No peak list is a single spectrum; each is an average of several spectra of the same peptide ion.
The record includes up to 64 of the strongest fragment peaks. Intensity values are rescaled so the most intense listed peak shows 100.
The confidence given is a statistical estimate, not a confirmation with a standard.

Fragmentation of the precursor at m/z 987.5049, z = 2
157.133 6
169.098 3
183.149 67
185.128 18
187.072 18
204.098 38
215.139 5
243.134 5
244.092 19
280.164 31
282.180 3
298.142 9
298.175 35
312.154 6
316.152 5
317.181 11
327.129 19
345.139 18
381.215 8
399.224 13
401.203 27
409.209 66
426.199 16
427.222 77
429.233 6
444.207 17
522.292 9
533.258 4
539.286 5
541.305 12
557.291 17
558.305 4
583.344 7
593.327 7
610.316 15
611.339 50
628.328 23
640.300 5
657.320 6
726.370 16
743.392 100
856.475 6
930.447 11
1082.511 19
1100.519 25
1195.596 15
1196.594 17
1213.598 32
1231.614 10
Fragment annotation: int. LA-CO (157.13); int. LA (185.13); y2-NH3 (187.07); y2 (204.10); int. TI (215.14); int. EL (243.13); b2 (244.09); int. PIS-H2O (280.16); int. DTV-H2O (298.14); int. PIS (298.18); int. DTV (316.15); y3 (317.18); b3-H2O (327.13); b3 (345.14); int. STIP (399.22); int. SELA (401.20); b4-H2O (426.20); int. PISE (427.22); int. DTVL (429.23); b4 (444.21); y5 (533.26); b5-H2O (539.29); b5 (557.29); b6-H2O (610.32); int. PISELA (611.34); b6 (628.33); y7-NH3 (726.37); y7 (743.39); y8 (856.48); b9 (930.45); b11-H2O (1100.52); b12-H2O (1213.60); b12 (1231.61)
Suggested sequence: QDTVLASNTSTIPISELAN (confidence 98%)
Molecular formula: C83H140N22O33 | Calculated mass: 1972.9953 Da | Explained intensity: 74% | Bonds covered: 11 of 18 | Taxon: Escherichia coli | Residues the ladder does not order: Q1-D2, S7-T9, S10-T11, P13-I14, S15-E16, A18-N19

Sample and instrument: The sample comes from Escherichia coli. The fragments were produced by HCD.